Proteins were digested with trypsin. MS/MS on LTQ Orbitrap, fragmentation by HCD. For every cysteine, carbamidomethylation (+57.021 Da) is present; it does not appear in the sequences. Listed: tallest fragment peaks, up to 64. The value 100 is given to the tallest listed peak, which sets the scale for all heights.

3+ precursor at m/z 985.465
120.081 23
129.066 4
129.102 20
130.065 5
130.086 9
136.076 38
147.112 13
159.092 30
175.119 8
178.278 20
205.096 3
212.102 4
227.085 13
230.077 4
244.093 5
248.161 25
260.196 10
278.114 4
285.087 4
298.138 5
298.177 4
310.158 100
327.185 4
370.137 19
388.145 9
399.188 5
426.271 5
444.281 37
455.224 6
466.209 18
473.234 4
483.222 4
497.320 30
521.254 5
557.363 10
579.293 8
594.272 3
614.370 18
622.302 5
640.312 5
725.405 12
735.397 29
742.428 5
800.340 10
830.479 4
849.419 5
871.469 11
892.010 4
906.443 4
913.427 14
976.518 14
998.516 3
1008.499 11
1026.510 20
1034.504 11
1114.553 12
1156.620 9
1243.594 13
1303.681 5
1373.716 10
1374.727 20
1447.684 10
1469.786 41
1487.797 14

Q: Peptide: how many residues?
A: It has 23 residues.

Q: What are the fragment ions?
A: y1 = 147.112 | y2 = 260.196 | y3 = 614.370 | y4 = 742.428 | y5 = 871.469 | y7 = 1114.553 | y8 = 1243.594 | y8++ = 622.302 | y10 = 1447.684 | b7 = 849.419 | b8 = 906.443 | b9 = 1034.504 | y1-H2O = 129.102 | y1-NH3 = 130.086 | y4-NH3 = 725.405 | immonium F = 120.081 | immonium W = 159.092

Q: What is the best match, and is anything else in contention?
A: KWTGTQFGQWDTAGFENEEQK[+226.0776]LK [fairly confident]

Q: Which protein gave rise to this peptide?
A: Lysine-rich nucleolar protein 1 (Knop1, Q9Z2Q2), residues 373 to 395.

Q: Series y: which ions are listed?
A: y1, y2, y3, y4, y5, y7, y8 and y10.

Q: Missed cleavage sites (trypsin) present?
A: 1 in total, after K1.

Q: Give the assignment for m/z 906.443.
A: That's b8 at m/z 906.443, in other words the first 8 residues (KWTGTQFG), charge 1+.